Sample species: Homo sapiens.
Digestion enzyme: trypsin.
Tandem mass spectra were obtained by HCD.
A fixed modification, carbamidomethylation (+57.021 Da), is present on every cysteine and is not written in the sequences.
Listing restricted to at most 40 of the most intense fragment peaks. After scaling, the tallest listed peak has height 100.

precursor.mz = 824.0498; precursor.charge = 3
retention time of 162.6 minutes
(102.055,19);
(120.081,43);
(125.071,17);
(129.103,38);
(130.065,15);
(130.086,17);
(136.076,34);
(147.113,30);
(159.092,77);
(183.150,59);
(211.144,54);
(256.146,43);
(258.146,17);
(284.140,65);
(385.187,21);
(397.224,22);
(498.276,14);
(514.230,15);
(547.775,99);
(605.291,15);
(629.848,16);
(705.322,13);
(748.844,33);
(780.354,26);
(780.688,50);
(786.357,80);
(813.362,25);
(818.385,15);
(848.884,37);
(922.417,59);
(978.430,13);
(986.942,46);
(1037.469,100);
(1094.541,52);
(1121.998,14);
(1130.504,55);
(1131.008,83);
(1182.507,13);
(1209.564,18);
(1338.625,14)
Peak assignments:
imm. E	102.055
imm. F	120.081
y(1)-H2O	129.103
y(1)-NH3	130.086
y(1)	147.113
imm. W	159.092
a(2)	183.150
b(2)	211.144
int. PW-CO	256.146
y(2)-NH3	258.146
int. PW	284.140
int. PWT	385.187
b(3)	397.224
b(4)	498.276
int. PWTE	514.230
y(9)++	547.775
y(10)++	605.291
y(12)++	705.322
y(13)++	748.844
y(20)+++	786.357
y(14)++	813.362
y(15)++	848.884
y(16)++	922.417
y(17)-NH3++	978.430
y(17)++	986.942
y(18)++	1037.469
y(9)	1094.541
y(19)-NH3++	1121.998
y(19)++	1130.504
y(19)++ isotope	1131.008
y(10)	1209.564
Proposed sequence: LPWTEFAESAEDGPTTRFCQK, probability 0.99
PTMs: only the fixed ones; Monoisotopic mass: 2469.1271 Da; Precursor error: +0.2 ppm; Backbone bonds with an ion: 12 of 20; Organism: Homo sapiens